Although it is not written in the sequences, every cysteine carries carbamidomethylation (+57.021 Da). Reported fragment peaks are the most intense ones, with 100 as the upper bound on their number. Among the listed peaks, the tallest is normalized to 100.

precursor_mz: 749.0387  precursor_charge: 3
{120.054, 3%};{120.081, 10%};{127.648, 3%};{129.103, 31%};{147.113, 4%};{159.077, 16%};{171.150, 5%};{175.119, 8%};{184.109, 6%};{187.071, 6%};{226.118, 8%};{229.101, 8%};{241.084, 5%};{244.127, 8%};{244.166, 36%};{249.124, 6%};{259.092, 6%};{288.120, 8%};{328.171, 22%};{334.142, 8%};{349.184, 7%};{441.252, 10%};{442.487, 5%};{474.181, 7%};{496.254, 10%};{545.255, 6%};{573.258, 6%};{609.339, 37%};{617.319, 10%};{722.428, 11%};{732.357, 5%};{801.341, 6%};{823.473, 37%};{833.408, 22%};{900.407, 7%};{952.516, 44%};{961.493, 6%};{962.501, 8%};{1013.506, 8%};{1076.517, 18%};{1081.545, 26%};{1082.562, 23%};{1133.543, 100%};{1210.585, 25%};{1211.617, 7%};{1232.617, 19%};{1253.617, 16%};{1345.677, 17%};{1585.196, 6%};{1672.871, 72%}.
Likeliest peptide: DKDDVPMVLVGN[Deamidated]KTDLEAER (0.98)
PTMs: deamidation on N12; Chemical formula: C94H157N25O36S; Calculated monoisotopic mass: 2244.0944 Da; Precursor error: -0.0 ppm; Bond coverage: 13 of 19; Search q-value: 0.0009; From protein: small monomeric GTPase (LOC113497012, A0A7E5VVU4); Protein positions: 105-124; Observed mass: 2244.094 Da
Ion assignments: y1 (175.119); y5 (617.319); y6 (732.357); y7 (833.408); y8 (961.493); y9 (1076.517); y10 (1133.543); y11 (1232.617); y12 (1345.677); y15 (1672.871); b2 (244.127); b4 (474.181); b5 (573.258); b7 (801.341); b8 (900.407); b9 (1013.506); b2-18 (226.118); a5 (545.255); internal-PM (229.101); internal-VPM (328.171); internal-PMVL (441.252)

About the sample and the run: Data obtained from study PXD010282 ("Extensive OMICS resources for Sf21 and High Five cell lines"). The study covers Spodoptera frugiperda and Trichoplusia ni. Sample details: strain: High Five; material: cells; extract: tryptic peptides, high pH reversed-phase prefractionated; method: MaxQuant Andromeda peak list, HCD FTMS. Proteolysis was carried out with trypsin. The software merged each recognised isotope cluster into one peak at charge 1.